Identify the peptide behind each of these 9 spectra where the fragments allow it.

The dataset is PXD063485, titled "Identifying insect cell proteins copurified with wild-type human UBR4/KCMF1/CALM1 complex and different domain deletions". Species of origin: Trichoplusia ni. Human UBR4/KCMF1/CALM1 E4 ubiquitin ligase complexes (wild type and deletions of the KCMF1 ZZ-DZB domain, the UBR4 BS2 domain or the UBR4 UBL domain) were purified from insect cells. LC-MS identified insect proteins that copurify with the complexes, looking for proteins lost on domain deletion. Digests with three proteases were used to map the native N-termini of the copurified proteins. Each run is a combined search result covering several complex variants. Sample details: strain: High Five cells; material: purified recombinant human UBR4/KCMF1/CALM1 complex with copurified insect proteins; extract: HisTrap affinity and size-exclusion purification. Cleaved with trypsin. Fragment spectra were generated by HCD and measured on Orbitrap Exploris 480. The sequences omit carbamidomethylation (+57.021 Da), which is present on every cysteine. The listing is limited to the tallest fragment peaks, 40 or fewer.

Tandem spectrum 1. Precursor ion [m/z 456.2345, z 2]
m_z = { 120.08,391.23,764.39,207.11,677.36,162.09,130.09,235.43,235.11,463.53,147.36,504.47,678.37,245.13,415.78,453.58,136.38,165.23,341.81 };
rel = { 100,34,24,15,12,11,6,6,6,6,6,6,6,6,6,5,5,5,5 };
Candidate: FSNATPFK
Estimated confidence: 90%
Modifications: none; Theoretical neutral mass: 910.4549 Da; Explained intensity: 75%; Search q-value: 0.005; Protein match: Zinc finger protein 208-like (LOC113505468, A0A7E5WTW5); Protein's organism: Trichoplusia ni
Annotation: 391.23 [y3]; 677.36 [y6]; 764.39 [y7]; 235.11 [b2]; 130.09 [y1-NH3]; 207.11 [a2]; 245.13 [internal PF]; 120.08 [immonium F]

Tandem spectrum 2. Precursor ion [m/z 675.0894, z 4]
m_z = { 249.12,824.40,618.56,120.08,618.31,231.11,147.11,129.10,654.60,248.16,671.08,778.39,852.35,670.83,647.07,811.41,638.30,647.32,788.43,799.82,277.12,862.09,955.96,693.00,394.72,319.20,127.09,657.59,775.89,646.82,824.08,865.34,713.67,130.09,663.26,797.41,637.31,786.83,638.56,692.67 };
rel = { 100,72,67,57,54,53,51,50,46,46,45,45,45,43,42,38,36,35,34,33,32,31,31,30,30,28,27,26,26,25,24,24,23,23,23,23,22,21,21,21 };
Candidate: INHEGEVNRARYMPQNPCVIATK
Estimated confidence: 90%
Modifications: only the fixed ones; Theoretical neutral mass: 2696.3275 Da; Explained intensity: 46%; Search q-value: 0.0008; Protein match: Probable histone-binding protein Caf1 (LOC113509042, A0A7E5X604); Protein's organism: Trichoplusia ni
Annotation: 147.11 [y1]; 248.16 [y2]; 319.20 [y3]; 788.43 [y7]; 394.72 [y7++]; 778.39 [y20+++]; 824.08 [y21+++]; 618.31 [y21++++]; 862.09 [y22+++]; 646.82 [y22++++]; 637.31 [b16+++]; 129.10 [y1-H2O]; 130.09 [y1-NH3]; 670.83 [precursor-NH3++++]; 618.56 [y21++++ iso1]; 647.07 [y22++++ iso1]; 647.32 [y22++++ iso2]; 671.08 [precursor-NH3++++ iso1]

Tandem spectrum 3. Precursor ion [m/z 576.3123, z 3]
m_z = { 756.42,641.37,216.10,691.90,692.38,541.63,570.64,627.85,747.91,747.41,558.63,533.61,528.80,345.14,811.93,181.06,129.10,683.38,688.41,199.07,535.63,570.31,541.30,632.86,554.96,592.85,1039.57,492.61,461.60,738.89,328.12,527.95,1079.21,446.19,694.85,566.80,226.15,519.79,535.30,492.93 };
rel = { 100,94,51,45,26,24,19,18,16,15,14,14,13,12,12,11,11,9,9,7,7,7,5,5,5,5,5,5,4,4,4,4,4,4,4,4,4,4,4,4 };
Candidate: SQETPKPRDLASNRK
Estimated confidence: 90%
Modifications: none; Theoretical neutral mass: 1725.9122 Da; Explained intensity: 74%; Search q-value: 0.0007; Protein match: Venom dipeptidyl peptidase 4 (LOC113501552, A0A7E5WD01); Protein's organism: Trichoplusia ni
Annotation: 688.41 [y6]; 528.80 [y9++]; 592.85 [y10++]; 641.37 [y11++]; 691.90 [y12++]; 461.60 [y12+++]; 756.42 [y13++]; 216.10 [b2]; 345.14 [b3]; 446.19 [b4]; 129.10 [y1-H2O]; 1039.57 [y9-NH3]; 519.79 [y9-H2O++]; 632.86 [y11-NH3++]; 683.38 [y12-NH3++]; 747.41 [y13-H2O++]; 747.91 [y13-NH3++]; 811.93 [y14-NH3++]; 199.07 [b2-NH3]; 328.12 [b3-NH3]; 570.31 [precursor-H2O+++]; 570.64 [precursor-NH3+++]; 226.15 [internal PK]

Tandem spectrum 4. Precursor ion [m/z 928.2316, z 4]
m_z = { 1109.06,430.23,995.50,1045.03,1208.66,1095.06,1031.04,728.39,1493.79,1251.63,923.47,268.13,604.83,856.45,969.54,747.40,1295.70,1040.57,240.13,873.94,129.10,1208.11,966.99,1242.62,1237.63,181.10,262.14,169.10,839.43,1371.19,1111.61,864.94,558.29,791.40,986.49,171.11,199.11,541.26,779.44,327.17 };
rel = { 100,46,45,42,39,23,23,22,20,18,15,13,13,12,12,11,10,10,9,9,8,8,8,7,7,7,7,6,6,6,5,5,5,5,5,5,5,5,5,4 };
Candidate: EGSVGLRLCGGNRSGVFVSGVQPTSPAALQGLQPADK
Estimated confidence: 90%
Modifications: only the fixed ones; Theoretical neutral mass: 3708.9006 Da; Explained intensity: 88%; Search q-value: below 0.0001; Protein match: Tight junction protein ZO-1-like isoform X1 (LOC113499368, A0A7E5W4N3); Protein's organism: Trichoplusia ni
Annotation: 262.14 [y2]; 430.23 [y4]; 558.29 [y5]; 728.39 [y7]; 856.45 [y8]; 969.54 [y9]; 1040.57 [y10]; 1111.61 [y11]; 1208.66 [y12]; 604.83 [y12++]; 1295.70 [y13]; 1493.79 [y15]; 747.40 [y15++]; 873.94 [b17++]; 923.47 [b18++]; 966.99 [b19++]; 995.50 [b20++]; 1045.03 [b21++]; 1109.06 [b22++]; 1208.11 [b24++]; 1251.63 [b25++]; 1371.19 [b28++]; 129.10 [y1-H2O]; 541.26 [y5-NH3]; 839.43 [y8-NH3]; 791.40 [b16-H2O++]; 864.94 [b17-H2O++]; 986.49 [b20-H2O++]; 1242.62 [b25-H2O++]; 169.10 [internal PA]; 171.11 [internal GL]; 181.10 [internal PT-H2O]; 199.11 [internal PT]; 240.13 [internal PAA]; 327.17 [internal QPT]

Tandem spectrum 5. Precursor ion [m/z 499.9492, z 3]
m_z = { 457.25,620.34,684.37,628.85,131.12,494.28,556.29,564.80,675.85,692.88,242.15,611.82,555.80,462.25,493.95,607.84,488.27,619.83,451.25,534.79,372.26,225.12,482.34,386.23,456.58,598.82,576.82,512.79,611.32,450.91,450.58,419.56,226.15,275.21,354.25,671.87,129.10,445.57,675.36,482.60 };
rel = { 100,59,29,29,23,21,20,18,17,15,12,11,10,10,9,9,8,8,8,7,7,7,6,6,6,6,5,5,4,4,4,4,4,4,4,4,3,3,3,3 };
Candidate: LQSQNRPQRSRK
Estimated confidence: 90%
Modifications: none; Theoretical neutral mass: 1496.8284 Da; Explained intensity: 41%; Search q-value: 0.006; Protein match: RING-type E3 ubiquitin transferase (LOC113494849, A0A7E5VLG4); Protein's organism: Trichoplusia ni
Annotation: 386.23 [y6++]; 628.85 [y10++]; 692.88 [y11++]; 462.25 [y11+++]; 242.15 [b2]; 129.10 [y1-H2O]; 512.79 [y8-NH3++]; 576.82 [y9-NH3++]; 620.34 [y10-NH3++]; 684.37 [y11-NH3++]; 225.12 [b2-NH3]; 493.95 [precursor-H2O+++]; 494.28 [precursor-NH3+++]

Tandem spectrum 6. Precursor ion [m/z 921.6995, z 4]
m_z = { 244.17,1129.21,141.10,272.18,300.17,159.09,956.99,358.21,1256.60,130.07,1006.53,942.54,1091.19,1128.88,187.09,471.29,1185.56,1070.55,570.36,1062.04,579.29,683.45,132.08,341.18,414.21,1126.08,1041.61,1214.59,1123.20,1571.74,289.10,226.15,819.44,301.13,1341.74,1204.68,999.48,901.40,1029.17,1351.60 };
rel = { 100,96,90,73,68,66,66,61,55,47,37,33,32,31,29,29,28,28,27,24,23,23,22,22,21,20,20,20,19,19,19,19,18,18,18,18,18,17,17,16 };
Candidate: LWNWERNWACQQVFEGHTHYVMQIVINPK
Estimated confidence: 99%
Modifications: only the fixed ones; Theoretical neutral mass: 3682.7714 Da; Explained intensity: 75%; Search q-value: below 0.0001; Protein match: Coatomer subunit beta' (LOC113504086, A0A7E5WNS7); Protein's organism: Trichoplusia ni
Annotation: 244.17 [y2]; 358.21 [y3]; 471.29 [y4]; 570.36 [y5]; 683.45 [y6]; 942.54 [y8]; 1041.61 [y9]; 1204.68 [y10]; 1341.74 [y11]; 956.99 [y16++]; 1006.53 [y17++]; 1070.55 [y18++]; 1214.59 [y20++]; 1128.88 [y27+++]; 300.17 [b2]; 414.21 [b3]; 999.48 [b7]; 1185.56 [b8]; 1256.60 [b9]; 226.15 [y2-H2O]; 341.18 [y3-NH3]; 1062.04 [y18-NH3++]; 1126.08 [y19-NH3++]; 272.18 [a2]; 289.10 [internal CQ]; 301.13 [internal WN]; 159.09 [immonium W]; 1129.21 [y27+++ iso1]

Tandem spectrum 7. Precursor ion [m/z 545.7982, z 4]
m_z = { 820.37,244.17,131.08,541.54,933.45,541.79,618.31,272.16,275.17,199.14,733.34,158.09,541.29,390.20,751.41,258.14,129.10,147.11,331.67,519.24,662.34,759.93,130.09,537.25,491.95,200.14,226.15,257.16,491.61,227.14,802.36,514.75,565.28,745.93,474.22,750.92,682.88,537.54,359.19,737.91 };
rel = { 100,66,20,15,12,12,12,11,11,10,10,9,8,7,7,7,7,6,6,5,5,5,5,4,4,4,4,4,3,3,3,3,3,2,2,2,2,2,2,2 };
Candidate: QHVRPAPPRLQTHPSTTEK
Estimated confidence: 60%
Other possibilities: something else (confidence 40%)
Annotation: 147.11 [y1]; 565.28 [y5]; 662.34 [y6]; 331.67 [y6++]; 759.93 [b13++]; 129.10 [y1-H2O]; 130.09 [y1-NH3]; 258.14 [y2-H2O]; 359.19 [y3-H2O]; 682.88 [b12-NH3++]; 750.92 [b13-H2O++]; 751.41 [b13-NH3++]; 541.29 [precursor-H2O++++]; 541.54 [precursor-NH3++++]; 541.79 [precursor-NH3++++ iso1]

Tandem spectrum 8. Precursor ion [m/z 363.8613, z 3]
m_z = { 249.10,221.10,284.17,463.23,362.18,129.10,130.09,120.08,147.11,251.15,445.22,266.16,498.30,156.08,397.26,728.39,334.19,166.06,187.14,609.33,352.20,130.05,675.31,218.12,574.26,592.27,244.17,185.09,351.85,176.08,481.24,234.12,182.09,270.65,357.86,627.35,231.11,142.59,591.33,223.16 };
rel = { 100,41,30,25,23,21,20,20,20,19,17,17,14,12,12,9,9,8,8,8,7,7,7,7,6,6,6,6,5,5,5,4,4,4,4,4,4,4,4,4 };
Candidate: [Gln->pyro-Glu]-QHITETLHK
Estimated confidence: 99%
Modifications: cyclisation to pyroglutamate on the N-terminus; Theoretical neutral mass: 1088.5615 Da; Explained intensity: 81%; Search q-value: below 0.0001; Protein match: Uncharacterized protein LOC113494730 (LOC113494730, A0A7E5VL01); Protein's organism: Trichoplusia ni
Annotation: 147.11 [y1]; 284.17 [y2]; 142.59 [y2++]; 397.26 [y3]; 498.30 [y4]; 627.35 [y5]; 728.39 [y6]; 249.10 [b2]; 362.18 [b3]; 463.23 [b4]; 592.27 [b5]; 129.10 [y1-H2O]; 130.09 [y1-NH3]; 266.16 [y2-H2O]; 609.33 [y5-H2O]; 445.22 [b4-H2O]; 574.26 [b5-H2O]; 675.31 [b6-H2O]; 221.10 [a2]; 334.19 [a3]; 357.86 [precursor-H2O+++]; 223.16 [internal HI-CO]; 251.15 [internal HI]; 352.20 [internal HIT]; 481.24 [internal HITE]

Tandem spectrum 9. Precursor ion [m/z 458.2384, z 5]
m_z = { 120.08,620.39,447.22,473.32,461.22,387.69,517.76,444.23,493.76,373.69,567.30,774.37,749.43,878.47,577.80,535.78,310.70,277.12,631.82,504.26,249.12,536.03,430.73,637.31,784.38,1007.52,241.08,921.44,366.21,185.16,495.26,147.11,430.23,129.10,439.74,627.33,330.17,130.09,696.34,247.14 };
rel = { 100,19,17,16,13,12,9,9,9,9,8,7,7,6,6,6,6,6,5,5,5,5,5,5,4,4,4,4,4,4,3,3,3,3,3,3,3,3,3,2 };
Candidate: FDARFFHLVFEEEFGRIK
Estimated confidence: 99%
Modifications: none; Theoretical neutral mass: 2286.1586 Da; Explained intensity: 75%; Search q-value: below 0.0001; Protein match: Eukaryotic translation initiation factor 3 subunit I (LOC113494477, A0A7E5VK21); Protein's organism: Trichoplusia ni
Annotation: 147.11 [y1]; 473.32 [y4]; 620.39 [y5]; 310.70 [y5++]; 749.43 [y6]; 878.47 [y7]; 439.74 [y7++]; 1007.52 [y8]; 504.26 [y8++]; 577.80 [y9++]; 627.33 [y10++]; 637.31 [b5]; 784.38 [b6]; 921.44 [b7]; 461.22 [b7++]; 517.76 [b8++]; 567.30 [b9++]; 129.10 [y1-H2O]; 130.09 [y1-NH3]; 366.21 [y6-H2O++]; 430.73 [y7-H2O++]; 495.26 [y8-H2O++]; 631.82 [b10-H2O++]; 696.34 [b11-H2O++]; 247.14 [internal VF]; 249.12 [internal FE-CO]; 277.12 [internal FE]; 120.08 [immonium F]